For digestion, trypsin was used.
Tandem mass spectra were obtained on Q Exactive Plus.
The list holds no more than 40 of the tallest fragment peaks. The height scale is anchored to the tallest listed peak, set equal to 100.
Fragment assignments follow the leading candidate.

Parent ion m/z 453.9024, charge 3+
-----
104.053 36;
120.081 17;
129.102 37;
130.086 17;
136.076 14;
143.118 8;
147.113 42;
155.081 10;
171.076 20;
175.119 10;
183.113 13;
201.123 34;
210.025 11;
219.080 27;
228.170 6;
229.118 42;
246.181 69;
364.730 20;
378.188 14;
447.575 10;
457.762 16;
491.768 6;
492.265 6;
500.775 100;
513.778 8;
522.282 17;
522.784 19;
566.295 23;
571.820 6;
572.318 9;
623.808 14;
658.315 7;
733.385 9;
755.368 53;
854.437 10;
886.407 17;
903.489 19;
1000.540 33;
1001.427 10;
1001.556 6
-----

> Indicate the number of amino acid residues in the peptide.
Length: 12 residues.

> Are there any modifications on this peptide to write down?
No, nothing to report.

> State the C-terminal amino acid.
Lysine (K).

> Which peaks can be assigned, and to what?
imm(M) at 104.053, y_1-H2O at 129.102, y_1-NH3 at 130.086, y_1 at 147.113, internal PG at 155.081, a_2 at 201.123, y_2-H2O at 228.170, b_2 at 229.118, y_2 at 246.181, y_9-H2O^2 at 491.768, y_9-NH3^2 at 492.265, y_9^2 at 500.775, y_10^2 at 566.295, y_11^2 at 623.808, y_6 at 733.385, y_8 at 903.489, y_9 at 1000.540

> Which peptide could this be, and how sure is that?
IDMPGLSREDVK, 99%

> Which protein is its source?
23.5 kDa heat shock protein, mitochondrial (HSP23.5, Q9FGM9), residues 124 to 135 (shared; other genes: 4).

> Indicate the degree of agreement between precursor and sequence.
Taking 453.9027 as the calculated m/z, the error equals -0.8 ppm.